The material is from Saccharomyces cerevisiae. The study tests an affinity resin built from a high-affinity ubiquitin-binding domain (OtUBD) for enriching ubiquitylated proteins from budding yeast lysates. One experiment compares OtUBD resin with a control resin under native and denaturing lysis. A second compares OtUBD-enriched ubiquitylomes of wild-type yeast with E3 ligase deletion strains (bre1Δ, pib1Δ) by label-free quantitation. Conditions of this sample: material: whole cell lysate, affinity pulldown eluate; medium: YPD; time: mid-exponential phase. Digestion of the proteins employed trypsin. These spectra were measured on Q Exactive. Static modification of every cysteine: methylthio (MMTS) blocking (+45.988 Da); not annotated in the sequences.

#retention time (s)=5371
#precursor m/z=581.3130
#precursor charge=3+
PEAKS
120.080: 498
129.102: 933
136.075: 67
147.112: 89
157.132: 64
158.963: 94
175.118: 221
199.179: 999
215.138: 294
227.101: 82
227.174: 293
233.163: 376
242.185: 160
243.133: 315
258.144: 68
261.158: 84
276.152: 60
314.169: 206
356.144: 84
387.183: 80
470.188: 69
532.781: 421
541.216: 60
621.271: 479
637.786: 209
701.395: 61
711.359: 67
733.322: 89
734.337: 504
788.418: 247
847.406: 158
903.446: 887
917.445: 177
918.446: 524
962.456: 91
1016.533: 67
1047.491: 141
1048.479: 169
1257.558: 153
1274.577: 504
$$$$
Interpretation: LILKPEENALTDEEK, probability 0.90
Modifications: none; Molecular formula: C76H128N18O28; Monoisotopic mass: 1740.9145 Da; Precursor error: +1.5 ppm; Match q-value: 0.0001; From protein: Probable alpha-1,6-mannosyltransferase MNN11 (MNN11, P46985); Location: 115-129; Organism: Saccharomyces cerevisiae; Neutral mass: 1740.917 Da; Order not shown by the fragments: L3-K4, P5-E6, E7-L10, T11-E13
Peak assignments: a2 199.179 | y1-H2O 129.102 | y11 1274.577 | y5 621.271 | b2 227.174 | y11^2 637.786 | y9 1048.479 | y11-NH3 1257.558 | y1 147.112 | internal-PEE 356.144 | y3-H2O 387.183 | internal-PEEN 470.188 | y2-H2O 258.144 | y2 276.152